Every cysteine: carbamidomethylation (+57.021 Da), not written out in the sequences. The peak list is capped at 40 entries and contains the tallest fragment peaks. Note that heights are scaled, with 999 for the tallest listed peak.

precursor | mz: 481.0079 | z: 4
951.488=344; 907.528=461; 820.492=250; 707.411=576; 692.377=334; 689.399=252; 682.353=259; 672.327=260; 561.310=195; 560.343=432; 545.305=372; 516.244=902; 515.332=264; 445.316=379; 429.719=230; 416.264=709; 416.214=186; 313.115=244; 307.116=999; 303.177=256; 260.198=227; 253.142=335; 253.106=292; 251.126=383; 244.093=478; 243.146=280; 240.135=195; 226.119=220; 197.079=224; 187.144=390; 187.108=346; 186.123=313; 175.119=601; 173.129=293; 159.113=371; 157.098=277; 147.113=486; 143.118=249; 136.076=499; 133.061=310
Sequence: NKSADVGVDQSLFDGKLK
Assignment confidence: 99%
Monoisotopic mass: 1919.9953 Da
Mass error: +3.8 ppm
Matched intensity: 34%
Backbone bonds with an ion: 10 of 17
Source protein: Putative Vitamin B12 transporter BtuB (NITMOv2_1830, A0A0K2GBC1)
Taxon: Nitrospira moscoviensis
Observed mass: 1920.002 Da
What each peak is: 147.11 -> y1, 226.12 -> b2-NH3, 243.15 -> b2, 260.20 -> y2, 303.18 -> y8(3+), 445.32 -> y4, 516.24 -> b5, 560.34 -> y5, 672.33 -> b7, 689.40 -> y6-H2O, 707.41 -> y6, 820.49 -> y7, 907.53 -> y8

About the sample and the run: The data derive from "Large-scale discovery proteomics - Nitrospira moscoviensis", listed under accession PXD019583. The biological source of the sample is Nitrospira moscoviensis. Sample details: strain: M-1; genome: NZ_CP011801.1; material: cells; medium: NOB mineral salts medium with nitrite; setting: membrane bioreactor, steady state; extract: membrane protein fraction (DDM solubilised). The enzyme used for digestion was trypsin. Spectrometer: Q Exactive.